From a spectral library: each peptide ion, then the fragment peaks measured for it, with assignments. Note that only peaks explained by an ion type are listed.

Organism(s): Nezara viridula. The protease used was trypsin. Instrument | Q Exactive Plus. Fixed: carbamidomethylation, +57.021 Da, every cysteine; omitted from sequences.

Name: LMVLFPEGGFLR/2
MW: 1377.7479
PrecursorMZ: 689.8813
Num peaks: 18
120.081 3 immonium F
175.118 2 y1+
185.165 3 internal VL-CO
213.159 8 internal VL
217.136 29 a2+
231.116 3 internal MV
245.131 59 b2+
261.160 4 internal LF
344.199 34 b3+
360.226 4 internal VLF
388.207 14 y7++
429.288 4 a4+
457.285 8 b4+
549.311 10 y5+
775.407 100 y7+
922.477 43 y8+
1035.559 28 y9+
1134.623 24 y10+
Confidence in the match: 99%

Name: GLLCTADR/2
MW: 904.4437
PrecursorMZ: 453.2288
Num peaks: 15
74.061 6 immonium T
86.097 100 immonium L/I
133.043 4 immonium C(cam)
143.118 39 a2+
171.112 17 b2+
175.119 13 y1+
274.121 5 internal LC
284.196 5 b3+
311.633 5 y5++
361.183 5 y3+
368.175 5 y6++
462.230 27 y4+
605.238 4 y5-NH3+
622.260 41 y5+
735.344 19 y6+
Confidence in the match: 99%

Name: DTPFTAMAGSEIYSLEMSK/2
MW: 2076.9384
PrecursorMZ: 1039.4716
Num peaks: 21
217.133 43 internal PF-CO
234.144 15 y2+
245.128 12 internal PF
328.163 39 internal TPF-H2O
346.175 54 internal TPF
365.184 21 y3+
417.214 12 internal PFTA
494.227 35 y4+
615.274 16 b6-H2O+
619.287 11 internal PFTAMA
694.342 49 y6+
857.406 13 y7+
922.431 13 y17-H2O++
931.438 13 y17++
931.938 21 y17++ 13C
1186.573 16 y10+
1243.586 100 y11+
1314.616 89 y12+
1445.662 60 y13+
1516.705 46 y14+
1617.757 32 y15+
Confidence in the match: 99%

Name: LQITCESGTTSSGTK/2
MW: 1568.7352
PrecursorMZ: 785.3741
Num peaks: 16
147.113 3 y1+
214.156 5 a2+
215.139 3 internal IT
225.124 12 b2-NH3+
242.150 100 b2+
355.233 12 b3+
479.247 4 y5+
580.289 5 y6+
719.826 10 y14-H2O++
738.364 13 y8+
825.396 22 y9+
954.439 14 y10+
1114.460 37 y11+
1197.504 4 y12-H2O+
1215.520 63 y12+
1328.600 55 y13+
Confidence in the match: 99%

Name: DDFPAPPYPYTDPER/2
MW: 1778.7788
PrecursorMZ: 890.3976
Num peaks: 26
136.076 19 immonium Y
141.102 5 internal PA-CO
169.097 4 internal PA
175.118 10 y1+
231.061 5 b2+
261.122 1 internal PY
316.165 2 internal FPA
358.175 4 internal PPY
378.127 10 b3+
401.214 32 y3+
439.206 2 y7++
475.184 8 b4+
516.237 1 y4+
518.221 2 a5+
520.736 1 y8++
546.217 4 b5+
569.262 1 y9++
617.790 100 y10++
701.830 4 y12++
775.375 2 y13++
877.401 15 y7+
903.388 1 b8+
1137.521 11 y9+
1234.572 52 y10+
1305.612 5 y11+
1402.672 8 y12+
Confidence in the match: 99%